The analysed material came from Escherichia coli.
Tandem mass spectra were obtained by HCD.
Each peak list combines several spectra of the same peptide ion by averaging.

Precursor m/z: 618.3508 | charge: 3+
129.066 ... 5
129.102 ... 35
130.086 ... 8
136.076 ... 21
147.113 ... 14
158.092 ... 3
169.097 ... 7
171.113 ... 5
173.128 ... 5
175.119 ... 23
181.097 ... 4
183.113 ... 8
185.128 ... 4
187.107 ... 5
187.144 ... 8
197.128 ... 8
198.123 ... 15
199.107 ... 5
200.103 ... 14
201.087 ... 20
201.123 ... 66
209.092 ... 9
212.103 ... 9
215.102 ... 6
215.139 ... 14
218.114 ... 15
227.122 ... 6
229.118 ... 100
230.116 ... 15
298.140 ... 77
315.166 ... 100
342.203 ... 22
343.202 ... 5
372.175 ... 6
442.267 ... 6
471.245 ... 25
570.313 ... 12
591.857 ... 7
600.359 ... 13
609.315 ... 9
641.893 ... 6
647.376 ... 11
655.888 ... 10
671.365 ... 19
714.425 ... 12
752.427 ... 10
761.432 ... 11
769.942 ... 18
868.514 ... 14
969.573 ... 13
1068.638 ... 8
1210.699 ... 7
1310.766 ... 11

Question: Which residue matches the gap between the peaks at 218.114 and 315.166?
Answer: Gap: 97.052 | Match: proline (P) | Residue mass: 97.053

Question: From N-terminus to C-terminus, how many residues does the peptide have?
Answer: A total of 17 residues.

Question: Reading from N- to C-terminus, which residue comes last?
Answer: That is alanine (A).

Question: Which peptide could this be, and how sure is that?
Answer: VEIEVKGIKDVVTQPQA, very strong

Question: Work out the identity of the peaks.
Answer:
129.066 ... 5 ?
129.102 ... 35 ?
130.086 ... 8 ?
136.076 ... 21 ?
147.113 ... 14 ?
158.092 ... 3 ?
169.097 ... 7 ?
171.113 ... 5 internal GI
173.128 ... 5 ?
175.119 ... 23 ?
181.097 ... 4 ?
183.113 ... 8 ?
185.128 ... 4 ?
187.107 ... 5 internal DV-CO
187.144 ... 8 ?
197.128 ... 8 ?
198.123 ... 15 ?
199.107 ... 5 ?
200.103 ... 14 y2-H2O+
201.087 ... 20 y2-NH3+
201.123 ... 66 a2+
209.092 ... 9 ?
212.103 ... 9 internal TQ-H2O
215.102 ... 6 internal DV
215.139 ... 14 ?
218.114 ... 15 y2+
227.122 ... 6 ?
229.118 ... 100 b2+
230.116 ... 15 internal TQ
298.140 ... 77 y3-NH3+
315.166 ... 100 y3+
342.203 ... 22 b3+
343.202 ... 5 internal KDV
372.175 ... 6 internal EIE
442.267 ... 6 internal KDVV
471.245 ... 25 b4+
570.313 ... 12 b5+
591.857 ... 7 ?
600.359 ... 13 ?
609.315 ... 9 ?
641.893 ... 6 ?
647.376 ... 11 ?
655.888 ... 10 ?
671.365 ... 19 ?
714.425 ... 12 ?
752.427 ... 10 ?
761.432 ... 11 b14-NH3++
769.942 ... 18 b14++
868.514 ... 14 b8+
969.573 ... 13 ?
1068.638 ... 8 ?
1210.699 ... 7 b11+
1310.766 ... 11 ?

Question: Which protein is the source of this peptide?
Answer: Outer membrane protein A (ompA, P0A910), residues 330 to 346.

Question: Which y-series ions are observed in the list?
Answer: y2 and y3.